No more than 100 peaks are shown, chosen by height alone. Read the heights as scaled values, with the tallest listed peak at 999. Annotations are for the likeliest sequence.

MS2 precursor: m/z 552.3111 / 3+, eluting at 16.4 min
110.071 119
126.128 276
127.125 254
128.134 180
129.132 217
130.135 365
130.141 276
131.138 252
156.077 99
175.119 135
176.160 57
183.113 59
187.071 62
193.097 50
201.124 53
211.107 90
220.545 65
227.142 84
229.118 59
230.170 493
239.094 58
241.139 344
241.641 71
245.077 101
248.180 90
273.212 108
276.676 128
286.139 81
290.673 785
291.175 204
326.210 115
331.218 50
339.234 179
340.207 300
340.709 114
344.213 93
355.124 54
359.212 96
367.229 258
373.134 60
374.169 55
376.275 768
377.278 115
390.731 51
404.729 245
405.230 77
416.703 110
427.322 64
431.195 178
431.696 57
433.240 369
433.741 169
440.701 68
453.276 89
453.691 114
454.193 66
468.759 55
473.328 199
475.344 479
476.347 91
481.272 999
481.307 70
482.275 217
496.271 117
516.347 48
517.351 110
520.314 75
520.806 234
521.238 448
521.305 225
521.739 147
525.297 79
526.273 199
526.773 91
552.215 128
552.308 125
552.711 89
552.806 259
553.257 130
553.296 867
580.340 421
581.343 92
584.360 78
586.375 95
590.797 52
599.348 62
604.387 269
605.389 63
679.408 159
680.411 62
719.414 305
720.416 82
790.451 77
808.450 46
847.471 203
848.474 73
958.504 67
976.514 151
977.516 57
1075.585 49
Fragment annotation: y1 +K[TMT6plex] = 376.275, y2 +V = 475.344, y3 +E = 604.387, y4 +D = 719.414, y5 +A = 790.451, y6 +G = 847.471, y7 +E = 976.514, y8 +V = 1075.585, b1 +[TMT6plex]-N = 344.213, b2 +H = 481.272, b2^2 = 241.139, b3 +V = 580.340, b3^2 = 290.673, b4 +V = 679.408, b4^2 = 340.207, b5 +E = 808.450, b5^2 = 404.729, b6^2 +G = 433.240, b7^2 +A = 468.759, b8^2 +D = 526.273, b9^2 +E = 590.797, y3-H2O = 586.375, y7-H2O = 958.504, a2 = 453.276, prec^3 = 552.308, int(EG) = 187.071, int(VE-CO) = 201.124, int(VE-H2O) = 211.107, int(VE) = 229.118, int(DE) = 245.077, int(VEG) = 286.139, int(EGAD) = 373.134, immonium H = 110.071, intact tag = 230.170, reporter = 126.128, reporter = 127.125, reporter = 128.134, reporter = 129.132, reporter = 130.135, reporter = 130.141, reporter = 131.138, b2^2 M+1 = 241.641, b3^2 M+1 = 291.175, b4^2 M+1 = 340.709, y1 M+1 = 377.278, b5^2 M+1 = 405.230, b6^2 M+1 = 433.741, y2 M+1 = 476.347, b2 M+1 = 482.275, b8^2 M+1 = 526.773, b3 M+1 = 581.343, y3 M+1 = 605.389, b4 M+1 = 680.411, y4 M+1 = 720.416, y6 M+1 = 848.474, y7 M+1 = 977.516
Best candidate: [TMT6plex]-NHVVEGADEVK[TMT6plex]
Confidence: firm, 99%
PTMs: a TMT 6/10/11-plex tag on the N-terminus and a TMT 6/10/11-plex tag on K11
Molecular formula: C66[13C]8H121N17[15N]2O23
Monoisotopic mass: 1653.9092 Da
Error: +1.4 ppm
Cleavages seen: 10 of 10
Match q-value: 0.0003
From protein: Probable periplasmic serine endoprotease DegP-like (DQK91_06545, A0A6P1ZJX4)
Observed mass: 1653.911 Da
Cleavage: one end was not made by the enzyme

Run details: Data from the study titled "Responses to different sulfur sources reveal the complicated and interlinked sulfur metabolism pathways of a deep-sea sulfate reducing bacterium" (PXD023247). Taxonomy: Oceanidesulfovibrio marinus. Conditions of this sample: run type: fraction series; strain: CS1; material: cells. Enzyme used for proteolysis: trypsin. Data were collected with HCD fragmentation on Q Exactive Plus.